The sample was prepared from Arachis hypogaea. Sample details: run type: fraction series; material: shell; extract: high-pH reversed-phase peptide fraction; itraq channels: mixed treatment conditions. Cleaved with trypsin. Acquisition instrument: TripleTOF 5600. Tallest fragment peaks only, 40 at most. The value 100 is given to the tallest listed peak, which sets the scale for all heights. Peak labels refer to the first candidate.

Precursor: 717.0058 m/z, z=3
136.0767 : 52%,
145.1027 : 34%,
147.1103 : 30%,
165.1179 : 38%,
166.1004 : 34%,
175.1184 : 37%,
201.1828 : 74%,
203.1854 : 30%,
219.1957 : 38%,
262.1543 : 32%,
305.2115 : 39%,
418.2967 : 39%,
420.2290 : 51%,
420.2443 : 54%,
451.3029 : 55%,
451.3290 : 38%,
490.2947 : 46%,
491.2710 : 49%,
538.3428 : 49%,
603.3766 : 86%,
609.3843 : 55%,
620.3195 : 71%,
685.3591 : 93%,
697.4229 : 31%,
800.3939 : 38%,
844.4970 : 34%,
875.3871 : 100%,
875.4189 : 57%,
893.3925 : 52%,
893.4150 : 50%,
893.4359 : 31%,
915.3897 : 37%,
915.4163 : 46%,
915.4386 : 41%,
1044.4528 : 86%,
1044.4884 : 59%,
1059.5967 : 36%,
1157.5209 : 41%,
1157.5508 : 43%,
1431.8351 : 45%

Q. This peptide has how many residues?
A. The peptide is 16 residues long.

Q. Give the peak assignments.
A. 136.0767 is imm Y | 175.1184 is y1 | 262.1543 is y2 | 305.2115 is cleaved tag | 420.2443 is b1 | 491.2710 is b2 | 620.3195 is b3 | 685.3591 is y5 | 800.3939 is y6 | 875.4189 is b6-18 | 893.4150 is b6 | 915.4163 is y7 | 1044.4528 is y8 | 1157.5508 is y9

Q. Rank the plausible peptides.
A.
1. [+304.2054]-DAEEGSVLEDDYFLSR	near certain

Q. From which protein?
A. Aspergillus nuclease S1 (Ahy_A05g022245, A0A445D038), residues 250 to 265 (shared; other genes: 1).